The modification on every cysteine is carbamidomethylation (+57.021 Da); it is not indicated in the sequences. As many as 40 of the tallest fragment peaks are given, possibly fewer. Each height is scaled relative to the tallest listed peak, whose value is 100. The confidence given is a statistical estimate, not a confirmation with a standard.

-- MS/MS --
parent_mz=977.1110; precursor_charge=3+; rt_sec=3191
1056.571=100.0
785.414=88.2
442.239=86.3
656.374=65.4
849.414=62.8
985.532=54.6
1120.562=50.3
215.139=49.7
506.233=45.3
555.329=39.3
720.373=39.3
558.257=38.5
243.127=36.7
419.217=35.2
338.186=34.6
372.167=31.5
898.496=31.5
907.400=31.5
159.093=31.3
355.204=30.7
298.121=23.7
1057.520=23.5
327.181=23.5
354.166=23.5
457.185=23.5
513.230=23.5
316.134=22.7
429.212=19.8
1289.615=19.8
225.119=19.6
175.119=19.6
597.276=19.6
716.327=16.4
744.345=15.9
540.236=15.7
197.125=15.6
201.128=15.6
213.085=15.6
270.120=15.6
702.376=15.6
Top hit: ELEWWYGEESGSNEIASLETLSPM[Oxidation]R
Match probability: 0.90
Other contenders: n/a
Modifications: oxidation on M24
Precursor mass error: -0.4 ppm
Backbone bonds with an ion: 8 of 24
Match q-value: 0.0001
Protein: Uncharacterized protein (U3KPB9)
Residues the ladder does not order: E1-W4, G7-I15, A16-L18, T20-L21, S22-M24
Ion assignments:
159.093,imm(W)
175.119,y1
215.139,a2
354.166,b3-H2O
429.212,internal-LEW
442.239,y4-CH4SO
506.233,y4
555.329,y5-CH4SO
558.257,b4
656.374,y6-CH4SO
720.373,y6
744.345,b5
785.414,y7-CH4SO
849.414,y7
898.496,y8-CH4SO
907.400,b6
985.532,y9-CH4SO
1056.571,y10-CH4SO
1120.562,y10

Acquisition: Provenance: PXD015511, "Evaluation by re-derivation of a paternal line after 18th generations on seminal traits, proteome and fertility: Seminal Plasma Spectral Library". organism=Oryctolagus cuniculus. Conditions of this sample: strain: paternal line R; material: seminal plasma; extract: 1D SDS-PAGE gel slices, in-gel trypsin digest. Peptides were generated by digestion with trypsin. The instrument was TripleTOF 5600.